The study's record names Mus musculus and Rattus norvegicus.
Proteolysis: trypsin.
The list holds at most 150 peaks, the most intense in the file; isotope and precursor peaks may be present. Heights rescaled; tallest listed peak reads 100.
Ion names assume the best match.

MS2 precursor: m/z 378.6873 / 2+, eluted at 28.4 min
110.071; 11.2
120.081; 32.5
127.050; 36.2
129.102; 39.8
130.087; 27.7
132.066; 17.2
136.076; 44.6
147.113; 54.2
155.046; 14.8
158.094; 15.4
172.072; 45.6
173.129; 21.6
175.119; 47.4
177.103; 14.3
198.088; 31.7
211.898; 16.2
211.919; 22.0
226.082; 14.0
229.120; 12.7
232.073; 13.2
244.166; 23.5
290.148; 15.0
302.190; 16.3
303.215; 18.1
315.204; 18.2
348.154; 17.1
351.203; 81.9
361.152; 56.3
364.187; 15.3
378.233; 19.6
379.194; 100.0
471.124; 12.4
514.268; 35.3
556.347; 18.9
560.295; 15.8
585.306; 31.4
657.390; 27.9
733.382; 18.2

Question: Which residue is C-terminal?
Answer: K, lysine.

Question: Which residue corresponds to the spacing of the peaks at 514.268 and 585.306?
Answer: Delta = 71.038; match: alanine (A) (residue mass 71.037).

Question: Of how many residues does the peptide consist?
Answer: 7 amino acid residues.

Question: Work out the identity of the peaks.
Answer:
- y3, 351.203
- y1, 147.113
- b2, 172.072
- immonium Y, 136.076
- y1-H2O, 129.102
- y4, 514.268
- immonium F, 120.081
- y5, 585.306
- y1-NH3, 130.087
- b2-NH3, 155.046
- b3-NH3, 226.082

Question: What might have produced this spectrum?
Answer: GNAYGFK (confidence 90%)

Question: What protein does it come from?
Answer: Disheveled-associated activator of morphogenesis 1 (Daam1, Q8BPM0, Mus musculus), residues 829 to 835 (not unique: other genes encoding it, 1).

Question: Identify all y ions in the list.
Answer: y1, y3, y4 and y5.